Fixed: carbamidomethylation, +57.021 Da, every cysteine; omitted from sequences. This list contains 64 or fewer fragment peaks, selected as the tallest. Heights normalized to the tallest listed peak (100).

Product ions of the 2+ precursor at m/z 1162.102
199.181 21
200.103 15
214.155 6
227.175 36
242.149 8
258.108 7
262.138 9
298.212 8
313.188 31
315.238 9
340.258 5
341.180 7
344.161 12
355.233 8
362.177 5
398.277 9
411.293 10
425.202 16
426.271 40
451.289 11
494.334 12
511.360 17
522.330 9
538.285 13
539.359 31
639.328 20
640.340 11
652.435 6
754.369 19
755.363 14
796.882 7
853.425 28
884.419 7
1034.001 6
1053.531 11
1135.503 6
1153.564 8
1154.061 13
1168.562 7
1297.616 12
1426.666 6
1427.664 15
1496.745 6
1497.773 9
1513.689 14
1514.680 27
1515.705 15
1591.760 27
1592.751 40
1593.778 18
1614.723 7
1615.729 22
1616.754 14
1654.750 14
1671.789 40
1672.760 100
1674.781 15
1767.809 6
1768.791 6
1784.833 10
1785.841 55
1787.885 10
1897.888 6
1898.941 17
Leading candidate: LLAQLLGTSEEDSIVDTLYDK, probable
Monoisotopic mass: 2322.1842 Da
Share of listed intensity explained: 42%
Cleavages seen: 17 of 20
Measured neutral mass: 2322.189 Da
Marked peaks: 199.181 is a2+ | 227.175 is b2+ | 262.138 is y2+ | 298.212 is b3+ | 313.188 is int. LAQ | 355.233 is int. QLL | 398.277 is a4+ | 425.202 is y3+ | 426.271 is b4+ | 511.360 is a5+ | 522.330 is b5-NH3+ | 538.285 is y4+ | 539.359 is b5+ | 639.328 is y5+ | 652.435 is b6+ | 754.369 is y6+ | 853.425 is y7+ | 884.419 is y16-NH3++ | 1053.531 is y9+ | 1153.564 is parent-NH3++ | 1154.061 is parent-NH3++ iso1 | 1168.562 is y10+ | 1297.616 is y11+ | 1426.666 is y12+ | 1513.689 is y13+ | 1614.723 is y14+ | 1654.750 is y15-NH3+ | 1767.809 is y16-NH3+ | 1784.833 is y16+

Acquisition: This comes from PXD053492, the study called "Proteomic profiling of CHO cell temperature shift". Source species: Cricetulus griseus. Sample conditions: strain: CHO-K1 (monoclonal antibody producing); material: cells; medium: SFM-II; treatment: temperature shift to 31 °C. Peptides were generated by digestion with trypsin. Acquisition: HCD on Orbitrap Eclipse.